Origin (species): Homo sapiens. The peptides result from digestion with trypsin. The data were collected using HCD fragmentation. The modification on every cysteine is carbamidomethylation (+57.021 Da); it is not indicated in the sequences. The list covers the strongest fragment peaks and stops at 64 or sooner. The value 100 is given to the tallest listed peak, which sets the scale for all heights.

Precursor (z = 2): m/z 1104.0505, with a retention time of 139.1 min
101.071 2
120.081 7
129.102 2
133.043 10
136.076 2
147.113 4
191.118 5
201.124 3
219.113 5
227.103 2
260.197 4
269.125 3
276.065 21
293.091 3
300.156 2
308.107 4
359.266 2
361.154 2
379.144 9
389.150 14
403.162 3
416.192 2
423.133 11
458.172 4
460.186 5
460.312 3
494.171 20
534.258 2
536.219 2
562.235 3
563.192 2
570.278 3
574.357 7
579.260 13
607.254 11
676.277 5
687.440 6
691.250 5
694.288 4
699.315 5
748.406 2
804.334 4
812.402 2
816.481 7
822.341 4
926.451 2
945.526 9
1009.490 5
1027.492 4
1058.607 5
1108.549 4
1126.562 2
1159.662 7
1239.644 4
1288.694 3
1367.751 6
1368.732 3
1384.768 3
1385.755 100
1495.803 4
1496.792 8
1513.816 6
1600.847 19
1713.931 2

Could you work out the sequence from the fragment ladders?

The precursor has m/z 1104.0505 and charge 2+, which gives a neutral mass of 2206.086 Da.

y series (read from the C-terminus; start 19.018, water plus a proton):
y1 147.113: +128.095 = K
y2 260.197: +113.084 = L/I
y3 359.266: +99.069 = V
y4 460.312: +101.046 = T
y5 574.357: +114.045 = N
y6 687.440: +113.083 = L/I
y7 816.481: +129.041 = E
y8 945.526: +129.045 = E
y9 1058.607: +113.081 = L/I
y10 1159.662: +101.055 = T
y11 1288.694: +129.032 = possibly E
y12 1385.755: +97.061 = P
y13 1513.816: +128.061 = Q
y14 1600.847: +87.031 = S
y15 1713.931: +113.084 = L/I
Interval from the last y ion to the full peptide (MH+): 493.16 = an unread stretch

Beginning at a proton (1.007), read the b ions from the N-terminus:
b2 219.113: +218.106 = a gap, perhaps A + F
b3 379.144: +160.031 = C(+57.02)
b4 494.171: +115.027 = D
b5 607.254: +113.083 = L/I
b6 694.288: +87.034 = S
b7 822.341: +128.053 = Q

Combined: {218.106}CDLSQP{129.032}TLEELNTVLK. These steps give only the mass of each gap. I and L are not distinguished.

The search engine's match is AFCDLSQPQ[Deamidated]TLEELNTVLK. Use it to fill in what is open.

218.106 = AF (calculated 218.106)
129.032 = Q[Deamidated] (calculated 129.043)
Whole peptide: calculated 2206.083 Da, measured 2206.086.

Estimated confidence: 0.99
Assigned peaks: [(101.071, "immonium Q"), (120.081, "immonium F"), (129.102, "y1-H2O"), (133.043, "immonium C(cam)"), (147.113, "y1"), (191.118, "a2"), (201.124, "internal-LS"), (219.113, "b2"), (227.103, "internal-PQ[Deamidated]"), (260.197, "y2"), (276.065, "internal-CD"), (308.107, "internal-FC"), (359.266, "y3"), (379.144, "b3"), (389.150, "internal-CDL"), (423.133, "internal-FCD"), (460.312, "y4"), (494.171, "b4"), (536.219, "internal-FCDL"), (570.278, "internal-PQ[Deamidated]TLE"), (574.357, "y5"), (579.260, "a5"), (607.254, "b5"), (676.277, "b6-H2O"), (687.440, "y6"), (694.288, "b6"), (748.406, "y13-H2O^2"), (804.334, "b7-H2O"), (816.481, "y7"), (822.341, "b7"), (945.526, "y8"), (1058.607, "y9"), (1159.662, "y10"), (1288.694, "y11"), (1367.751, "y12-H2O"), (1368.732, "y12-NH3"), (1385.755, "y12"), (1495.803, "y13-H2O"), (1496.792, "y13-NH3"), (1513.816, "y13"), (1600.847, "y14"), (1713.931, "y15")]